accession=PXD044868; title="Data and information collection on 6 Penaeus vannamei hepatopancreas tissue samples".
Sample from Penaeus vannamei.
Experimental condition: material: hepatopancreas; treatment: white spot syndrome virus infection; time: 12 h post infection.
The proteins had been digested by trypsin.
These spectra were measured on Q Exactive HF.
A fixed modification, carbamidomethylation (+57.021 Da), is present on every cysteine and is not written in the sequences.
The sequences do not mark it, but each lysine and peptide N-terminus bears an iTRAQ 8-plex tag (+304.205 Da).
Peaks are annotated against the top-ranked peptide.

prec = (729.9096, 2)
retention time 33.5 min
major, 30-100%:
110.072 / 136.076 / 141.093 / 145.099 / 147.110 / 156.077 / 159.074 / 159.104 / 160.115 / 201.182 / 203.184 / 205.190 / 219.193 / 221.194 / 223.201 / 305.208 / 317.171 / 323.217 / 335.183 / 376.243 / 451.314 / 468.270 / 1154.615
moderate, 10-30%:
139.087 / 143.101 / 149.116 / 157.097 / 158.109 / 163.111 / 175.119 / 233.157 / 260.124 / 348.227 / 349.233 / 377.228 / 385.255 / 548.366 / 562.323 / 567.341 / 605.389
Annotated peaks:
* 451.31 = y1 +K
* 548.37 = y2 +P
* 605.39 = y3 +G
* 376.24 = b1 +A
* 562.32 = b2 +W
* 136.08 = imm. Y
* 305.21 = tag ion
Peptide candidates:
  AWYEGPK, probability 0.70